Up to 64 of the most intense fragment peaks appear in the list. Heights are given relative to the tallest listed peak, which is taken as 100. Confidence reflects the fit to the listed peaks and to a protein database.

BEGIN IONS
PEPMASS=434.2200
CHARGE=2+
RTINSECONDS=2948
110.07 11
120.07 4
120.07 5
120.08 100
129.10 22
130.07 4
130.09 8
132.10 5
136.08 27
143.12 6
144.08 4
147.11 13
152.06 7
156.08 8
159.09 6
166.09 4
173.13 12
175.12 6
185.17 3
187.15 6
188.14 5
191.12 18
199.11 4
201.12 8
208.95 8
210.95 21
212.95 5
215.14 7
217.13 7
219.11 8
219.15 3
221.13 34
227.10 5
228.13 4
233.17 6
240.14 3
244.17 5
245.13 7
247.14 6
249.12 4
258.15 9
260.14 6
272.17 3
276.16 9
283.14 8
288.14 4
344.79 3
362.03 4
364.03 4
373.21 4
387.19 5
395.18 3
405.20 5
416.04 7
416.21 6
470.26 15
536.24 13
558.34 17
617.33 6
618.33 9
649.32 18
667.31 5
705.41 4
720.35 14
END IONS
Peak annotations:
147.11  y1 +K
276.16  y2 +E
405.20  y3 +E
536.24  y4 +M
649.32  y5 +I
720.35  y6 +A
219.11  b2 +FA
129.10  y1-H2O
130.09  y1-NH3
258.15  y2-H2O
387.19  y3-H2O
191.12  a2
120.08  Imm-F
Rank 1: FAIMEEK (99%)
Elemental formula: C39H62N8O12S
Calculated monoisotopic mass: 866.4208 Da
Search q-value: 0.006
Protein: Cytochrome P450 4V2 (cyp4v2a, A0JMQ6)
Protein positions: 460-466
Neutral mass: 866.425 Da
Order not fixed by the main ion series: none

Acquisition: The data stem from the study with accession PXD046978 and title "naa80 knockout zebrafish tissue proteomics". Sample organism: Danio rerio. The sample: material: gut; genotype: wild type. Protease: trypsin. Fragmentation was carried out by HCD, with Orbitrap Exploris 480 as the instrument.